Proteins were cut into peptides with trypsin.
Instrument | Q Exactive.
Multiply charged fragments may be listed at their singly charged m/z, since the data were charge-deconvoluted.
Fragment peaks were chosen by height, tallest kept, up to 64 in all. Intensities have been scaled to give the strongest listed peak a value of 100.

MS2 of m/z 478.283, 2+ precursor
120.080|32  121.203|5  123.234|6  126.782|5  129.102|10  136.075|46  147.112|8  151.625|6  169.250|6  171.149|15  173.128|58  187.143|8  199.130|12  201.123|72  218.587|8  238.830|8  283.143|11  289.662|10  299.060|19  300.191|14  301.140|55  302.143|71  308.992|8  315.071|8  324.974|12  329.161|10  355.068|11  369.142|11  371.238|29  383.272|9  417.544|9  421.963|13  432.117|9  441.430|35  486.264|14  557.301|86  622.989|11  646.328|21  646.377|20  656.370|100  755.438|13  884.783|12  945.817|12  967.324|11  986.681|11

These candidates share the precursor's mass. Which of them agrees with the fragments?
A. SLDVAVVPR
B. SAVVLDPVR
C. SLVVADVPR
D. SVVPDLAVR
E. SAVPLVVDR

Option C, SLVVADVPR.

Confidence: 0.99
Ion assignments: 371.238: y3; 486.264: y4; 557.301: y5; 656.370: y6; 755.438: y7; 201.123: b2; 300.191: b3; 173.128: a2